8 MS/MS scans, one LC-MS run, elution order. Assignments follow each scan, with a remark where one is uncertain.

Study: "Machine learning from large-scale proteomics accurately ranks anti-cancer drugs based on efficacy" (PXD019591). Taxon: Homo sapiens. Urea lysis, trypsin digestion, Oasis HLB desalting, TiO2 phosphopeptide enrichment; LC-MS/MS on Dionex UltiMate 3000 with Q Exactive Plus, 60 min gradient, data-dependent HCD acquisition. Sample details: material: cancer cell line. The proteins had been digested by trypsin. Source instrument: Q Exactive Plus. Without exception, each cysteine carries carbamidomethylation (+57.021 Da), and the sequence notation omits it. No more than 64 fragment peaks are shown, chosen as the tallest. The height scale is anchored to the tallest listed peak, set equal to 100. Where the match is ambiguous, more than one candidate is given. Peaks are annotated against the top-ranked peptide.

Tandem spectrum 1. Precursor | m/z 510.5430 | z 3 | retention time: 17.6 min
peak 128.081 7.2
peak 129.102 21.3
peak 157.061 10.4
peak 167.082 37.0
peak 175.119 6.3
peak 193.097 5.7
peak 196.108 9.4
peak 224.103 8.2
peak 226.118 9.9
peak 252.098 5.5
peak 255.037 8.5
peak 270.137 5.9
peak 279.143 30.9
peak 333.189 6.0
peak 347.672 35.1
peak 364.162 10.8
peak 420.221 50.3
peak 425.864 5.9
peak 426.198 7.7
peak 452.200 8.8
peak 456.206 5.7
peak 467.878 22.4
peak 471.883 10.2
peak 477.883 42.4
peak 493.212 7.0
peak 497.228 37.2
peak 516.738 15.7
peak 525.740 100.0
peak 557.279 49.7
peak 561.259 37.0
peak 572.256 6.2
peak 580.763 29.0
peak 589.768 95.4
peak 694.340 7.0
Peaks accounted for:
157.061  b2-H3PO4
175.119  y1
226.118  PGA internal
255.037  b2
270.137  y5-H2O^2
279.143  y5^2
333.189  y3
347.672  y6^2
420.221  y4
425.864  y13^3
426.198  y13^3 iso1
477.883  parent-H3PO4^3
497.228  y9^2
516.738  y10-H2O^2
525.740  y10^2
557.279  y5
561.259  y11^2
580.763  y12-H2O^2
589.768  y12^2
694.340  y6
Match: SS(+79.97)PGAGPSDHHSASR
Certainty: 75%
Lower-ranked matches: S(+79.97)SPGAGPSDHHSASR (25%)
Same sequence; the site is what is uncertain.

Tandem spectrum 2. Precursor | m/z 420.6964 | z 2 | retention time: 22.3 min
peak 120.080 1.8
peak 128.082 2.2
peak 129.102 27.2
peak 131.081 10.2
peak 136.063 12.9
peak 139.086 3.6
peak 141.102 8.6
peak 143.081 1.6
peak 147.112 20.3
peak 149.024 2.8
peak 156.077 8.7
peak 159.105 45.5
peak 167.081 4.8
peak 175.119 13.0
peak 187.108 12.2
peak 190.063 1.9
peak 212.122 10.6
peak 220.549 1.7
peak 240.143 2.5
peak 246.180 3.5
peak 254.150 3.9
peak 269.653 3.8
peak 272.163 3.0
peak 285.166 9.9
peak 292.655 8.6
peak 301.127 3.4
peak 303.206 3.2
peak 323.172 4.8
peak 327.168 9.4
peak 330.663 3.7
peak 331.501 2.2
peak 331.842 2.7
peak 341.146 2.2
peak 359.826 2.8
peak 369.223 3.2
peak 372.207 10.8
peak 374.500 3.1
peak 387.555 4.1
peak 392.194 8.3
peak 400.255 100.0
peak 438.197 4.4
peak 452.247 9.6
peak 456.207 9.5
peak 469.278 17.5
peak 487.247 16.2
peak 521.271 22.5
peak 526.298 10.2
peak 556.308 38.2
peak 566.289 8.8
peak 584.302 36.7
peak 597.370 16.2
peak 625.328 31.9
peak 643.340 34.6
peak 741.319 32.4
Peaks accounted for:
129.102  y1-H2O
147.112  y1
187.108  b2
246.180  y2
254.150  PGV internal
303.206  y3
400.255  y4
469.278  y5-H3PO4
556.308  y6-H3PO4
643.340  y7-H3PO4
741.319  y7
Match: VSSS(+79.97)PGVK
Certainty: 90%
Lower-ranked matches: VSS(+79.97)SPGVK (5%)
Same sequence; the site is what is uncertain.
Modifications: phosphorylation on S4 | Theoretical neutral mass: 839.3790 Da

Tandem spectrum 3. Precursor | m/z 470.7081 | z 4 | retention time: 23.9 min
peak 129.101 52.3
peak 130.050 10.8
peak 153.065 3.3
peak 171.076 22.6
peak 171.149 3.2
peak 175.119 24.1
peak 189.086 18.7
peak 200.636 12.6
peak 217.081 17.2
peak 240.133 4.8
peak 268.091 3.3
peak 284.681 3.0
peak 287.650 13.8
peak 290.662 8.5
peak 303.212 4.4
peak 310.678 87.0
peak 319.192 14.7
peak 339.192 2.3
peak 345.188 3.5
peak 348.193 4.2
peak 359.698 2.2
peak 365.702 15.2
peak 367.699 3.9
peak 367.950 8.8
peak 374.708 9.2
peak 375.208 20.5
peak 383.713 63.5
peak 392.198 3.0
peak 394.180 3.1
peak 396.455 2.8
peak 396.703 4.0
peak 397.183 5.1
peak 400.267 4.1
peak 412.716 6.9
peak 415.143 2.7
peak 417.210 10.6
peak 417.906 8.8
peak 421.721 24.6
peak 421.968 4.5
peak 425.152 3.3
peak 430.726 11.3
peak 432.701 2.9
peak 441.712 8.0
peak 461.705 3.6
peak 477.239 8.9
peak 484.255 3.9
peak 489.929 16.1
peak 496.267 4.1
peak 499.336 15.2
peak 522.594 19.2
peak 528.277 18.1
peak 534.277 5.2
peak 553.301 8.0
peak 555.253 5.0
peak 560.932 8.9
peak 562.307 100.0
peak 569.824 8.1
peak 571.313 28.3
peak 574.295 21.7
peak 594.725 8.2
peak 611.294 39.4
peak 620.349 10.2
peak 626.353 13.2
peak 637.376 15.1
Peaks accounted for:
175.119  y1
189.086  a2
200.636  y3^2
217.081  b2
303.212  y2
394.180  b7-H2O^2
400.267  y3
415.143  b4-H2O
555.253  y13^3
611.294  y10-H3PO4^2
Match: TDSEKPFRGS(+79.97)QS(+79.97)PKR
Certainty: 45%
Lower-ranked matches: TDS(+79.97)EKPFRGSQS(+79.97)PKR (30%); TDS(+79.97)EKPFRGS(+79.97)QSPKR (5%)
Same sequence; the site is what is uncertain.

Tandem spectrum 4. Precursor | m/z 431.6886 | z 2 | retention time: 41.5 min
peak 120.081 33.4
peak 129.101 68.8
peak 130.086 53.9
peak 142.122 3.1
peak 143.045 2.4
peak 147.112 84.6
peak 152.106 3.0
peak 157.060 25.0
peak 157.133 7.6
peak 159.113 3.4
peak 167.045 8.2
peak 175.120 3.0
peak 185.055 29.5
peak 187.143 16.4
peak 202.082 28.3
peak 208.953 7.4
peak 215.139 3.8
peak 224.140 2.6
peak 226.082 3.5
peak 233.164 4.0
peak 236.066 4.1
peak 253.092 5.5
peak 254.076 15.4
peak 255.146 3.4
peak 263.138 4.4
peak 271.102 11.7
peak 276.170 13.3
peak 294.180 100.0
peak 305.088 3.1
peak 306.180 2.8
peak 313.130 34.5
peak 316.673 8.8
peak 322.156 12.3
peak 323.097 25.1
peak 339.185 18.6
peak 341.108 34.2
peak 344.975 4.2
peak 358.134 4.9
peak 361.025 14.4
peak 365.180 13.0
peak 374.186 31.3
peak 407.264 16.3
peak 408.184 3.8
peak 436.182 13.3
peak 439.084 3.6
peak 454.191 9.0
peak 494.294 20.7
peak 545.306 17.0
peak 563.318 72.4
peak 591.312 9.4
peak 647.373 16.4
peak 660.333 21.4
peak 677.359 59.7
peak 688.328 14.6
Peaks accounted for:
120.081  imm F
129.101  y1-H2O
130.086  y1-NH3
147.112  y1
185.055  b2-NH3
202.082  b2
271.102  b3-H3PO4
276.170  y2-H2O
294.180  y2
339.185  y6-H3PO4^2
358.134  b4-H3PO4
407.264  y3
439.084  b4-NH3
494.294  y4
563.318  y5-H3PO4
677.359  y6-H3PO4
Match: SNS(+79.97)SLFK
Certainty: 99%
Modifications: phosphorylation on S3 | Theoretical neutral mass: 861.3633 Da

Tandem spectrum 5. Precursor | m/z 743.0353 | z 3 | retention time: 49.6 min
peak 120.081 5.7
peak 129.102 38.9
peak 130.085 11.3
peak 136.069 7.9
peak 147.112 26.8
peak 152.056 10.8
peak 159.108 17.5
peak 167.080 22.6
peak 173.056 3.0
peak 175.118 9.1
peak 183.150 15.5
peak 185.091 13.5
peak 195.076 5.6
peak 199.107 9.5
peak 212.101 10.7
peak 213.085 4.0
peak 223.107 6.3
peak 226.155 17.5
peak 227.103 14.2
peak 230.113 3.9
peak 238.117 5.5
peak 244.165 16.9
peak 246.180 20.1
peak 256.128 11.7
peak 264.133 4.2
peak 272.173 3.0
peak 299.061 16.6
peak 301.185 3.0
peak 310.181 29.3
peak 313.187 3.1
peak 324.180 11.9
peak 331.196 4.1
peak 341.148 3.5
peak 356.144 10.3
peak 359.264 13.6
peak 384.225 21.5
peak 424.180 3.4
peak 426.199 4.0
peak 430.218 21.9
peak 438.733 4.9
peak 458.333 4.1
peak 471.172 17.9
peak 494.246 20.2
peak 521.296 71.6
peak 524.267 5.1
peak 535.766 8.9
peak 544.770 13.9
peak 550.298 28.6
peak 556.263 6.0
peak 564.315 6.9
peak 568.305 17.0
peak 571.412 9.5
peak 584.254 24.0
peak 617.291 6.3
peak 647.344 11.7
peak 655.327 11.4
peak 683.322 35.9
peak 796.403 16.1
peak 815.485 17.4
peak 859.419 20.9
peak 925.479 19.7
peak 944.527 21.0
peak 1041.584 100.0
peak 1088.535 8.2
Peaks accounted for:
129.102  y1-H2O
130.085  y1-NH3
147.112  y1
167.080  PS-H2O internal
185.091  PS internal
199.107  TP internal
212.101  QT-H2O internal
213.085  PD internal
226.155  b2
227.103  PE internal
230.113  QT internal
238.117  PSA-H2O internal
246.180  y2
256.128  PSA internal
313.187  b3
324.180  b7-H3PO4^2
341.148  PDQ internal
356.144  PEE internal
359.264  y3
384.225  b4
430.218  b9-H3PO4^2
458.333  y4
471.172  PEED internal
494.246  b10-H3PO4^2
521.296  y9^2
544.770  b11-H3PO4^2
550.298  b6-H3PO4
571.412  y5
584.254  PEEDL internal
647.344  b7-H3PO4
683.322  PEEDLV internal
815.485  y7
859.419  b9-H3PO4
944.527  y8
1041.584  y9
1088.535  b11-H3PO4
Match: KPSAPS(+79.97)PPDQTPEEDLVIVK
Certainty: 99%
Modifications: phosphorylation on S6 | Theoretical neutral mass: 2226.0821 Da

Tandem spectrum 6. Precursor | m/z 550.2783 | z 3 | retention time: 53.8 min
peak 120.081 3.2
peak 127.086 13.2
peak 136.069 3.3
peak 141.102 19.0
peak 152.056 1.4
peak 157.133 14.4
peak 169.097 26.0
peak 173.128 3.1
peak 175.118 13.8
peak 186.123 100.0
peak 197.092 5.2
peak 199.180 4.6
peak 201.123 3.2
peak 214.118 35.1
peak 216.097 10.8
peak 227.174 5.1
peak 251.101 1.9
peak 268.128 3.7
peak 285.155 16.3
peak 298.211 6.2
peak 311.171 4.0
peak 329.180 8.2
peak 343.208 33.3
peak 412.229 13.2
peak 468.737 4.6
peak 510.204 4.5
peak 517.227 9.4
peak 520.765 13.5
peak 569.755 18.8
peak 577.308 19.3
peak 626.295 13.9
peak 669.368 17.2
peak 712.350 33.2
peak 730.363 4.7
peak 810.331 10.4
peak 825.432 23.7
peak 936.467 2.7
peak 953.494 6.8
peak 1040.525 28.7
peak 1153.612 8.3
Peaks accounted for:
141.102  PA-CO internal
169.097  PA internal
173.128  LS-CO internal
175.118  y1
186.123  a2
197.092  b2-NH3
199.180  LL-CO internal
201.123  LS internal
214.118  b2
216.097  SQ internal
227.174  LL internal
268.128  b3-NH3
285.155  b3
298.211  ALL internal
311.171  LSQ-H2O internal
329.180  LSQ internal
343.208  y3
412.229  y4-H3PO4
510.204  y4
520.765  y9-H3PO4^2
569.755  y9^2
577.308  y10-H3PO4^2
626.295  y10^2
669.368  y12-H3PO4^2
712.350  y6-H3PO4
810.331  y6
825.432  y7-H3PO4
953.494  y8-H3PO4
1040.525  y9-H3PO4
1153.612  y10-H3PO4
Match: NVALLSQLYHS(+79.97)PAR
Certainty: 99%
Modifications: phosphorylation on S11 | Theoretical neutral mass: 1647.8134 Da

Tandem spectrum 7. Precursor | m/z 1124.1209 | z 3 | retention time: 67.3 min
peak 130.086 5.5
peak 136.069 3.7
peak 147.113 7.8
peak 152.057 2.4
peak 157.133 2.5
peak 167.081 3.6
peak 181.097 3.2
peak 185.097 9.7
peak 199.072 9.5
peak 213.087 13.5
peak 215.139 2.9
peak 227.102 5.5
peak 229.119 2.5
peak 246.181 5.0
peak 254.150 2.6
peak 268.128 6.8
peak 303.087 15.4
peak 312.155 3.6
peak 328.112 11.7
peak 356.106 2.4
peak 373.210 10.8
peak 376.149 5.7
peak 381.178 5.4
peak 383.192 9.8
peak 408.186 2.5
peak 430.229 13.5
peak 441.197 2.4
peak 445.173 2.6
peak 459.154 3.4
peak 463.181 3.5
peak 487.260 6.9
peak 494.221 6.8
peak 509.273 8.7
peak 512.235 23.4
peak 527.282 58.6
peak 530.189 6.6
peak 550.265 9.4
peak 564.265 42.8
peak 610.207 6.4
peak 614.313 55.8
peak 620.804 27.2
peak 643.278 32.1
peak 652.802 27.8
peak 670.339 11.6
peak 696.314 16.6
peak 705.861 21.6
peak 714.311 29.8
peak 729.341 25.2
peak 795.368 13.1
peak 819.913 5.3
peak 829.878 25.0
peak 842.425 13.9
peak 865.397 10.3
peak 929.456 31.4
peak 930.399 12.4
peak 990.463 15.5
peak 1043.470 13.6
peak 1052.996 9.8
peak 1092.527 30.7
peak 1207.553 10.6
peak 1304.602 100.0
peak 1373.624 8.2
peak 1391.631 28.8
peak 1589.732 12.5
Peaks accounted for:
130.086  y1-NH3
147.113  y1
157.133  a2
213.087  PD internal
215.139  TL internal
227.102  PE internal
229.119  LD internal
254.150  b3-H3PO4
373.210  y3
376.149  PDY internal
381.178  PGPE internal
383.192  b4-H3PO4
430.229  y4
463.181  SPDY internal
509.273  y5-H2O
512.235  b5-H3PO4
527.282  y5
610.207  b5
614.313  y6
643.278  b6-H3PO4
652.802  y12^2
696.314  y13^2
714.311  b7-H3PO4
729.341  y7
795.368  y15^2
829.878  y16-H3PO4^2
842.425  y8
865.397  y17-H3PO4^2
929.456  y9
1043.470  b10-H3PO4
1092.527  y10
1207.553  y11
1304.602  y12
1373.624  y13-H2O
1391.631  y13
1589.732  y15
Match: ALS(+79.97)EEMADTLEEGSAS(+79.97)PTSPDYSLDSPGPEK
Certainty: 98%
Modifications: phosphorylation on S3 and phosphorylation on S16 | Theoretical neutral mass: 3369.3408 Da

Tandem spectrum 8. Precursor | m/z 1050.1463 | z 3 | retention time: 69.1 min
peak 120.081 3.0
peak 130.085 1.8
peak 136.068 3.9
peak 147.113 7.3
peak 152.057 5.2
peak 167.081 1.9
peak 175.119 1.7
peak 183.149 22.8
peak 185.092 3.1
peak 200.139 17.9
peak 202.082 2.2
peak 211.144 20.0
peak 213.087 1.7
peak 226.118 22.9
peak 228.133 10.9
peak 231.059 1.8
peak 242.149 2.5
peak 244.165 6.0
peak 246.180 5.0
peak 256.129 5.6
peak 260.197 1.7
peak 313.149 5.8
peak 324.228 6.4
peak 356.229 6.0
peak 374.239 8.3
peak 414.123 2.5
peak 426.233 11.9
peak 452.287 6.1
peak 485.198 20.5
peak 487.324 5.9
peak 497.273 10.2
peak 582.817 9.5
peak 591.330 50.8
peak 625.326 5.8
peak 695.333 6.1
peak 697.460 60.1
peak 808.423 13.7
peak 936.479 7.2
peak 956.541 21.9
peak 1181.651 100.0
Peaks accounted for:
130.085  y1-NH3
147.113  y1
183.149  PL-CO internal
185.092  DP-CO internal
200.139  a2
202.082  SN internal
211.144  PL internal
213.087  DP internal
226.118  PQ internal
228.133  b2
231.059  DD internal
242.149  IQ internal
244.165  y4^2
246.180  y2
313.149  PQS internal
324.228  PLL internal
356.229  y3-H2O
374.239  y3
426.233  LPQS internal
452.287  LLPQ internal
485.198  PQSGD internal
487.324  y4
582.817  y11-NH3^2
591.330  y11^2
697.460  y6
956.541  y9
1181.651  y11
Match: NISS(+79.97)DDSEDGLDDSNPLLPQSGDPLIQVK
Certainty: 25%
Lower-ranked matches: NIS(+79.97)SDDSEDGLDDSNPLLPQSGDPLIQVK (25%); NISSDDSEDGLDDS(+79.97)NPLLPQSGDPLIQVK (20%); NISSDDS(+79.97)EDGLDDSNPLLPQSGDPLIQVK (20%)
Same sequence; the site is what is uncertain.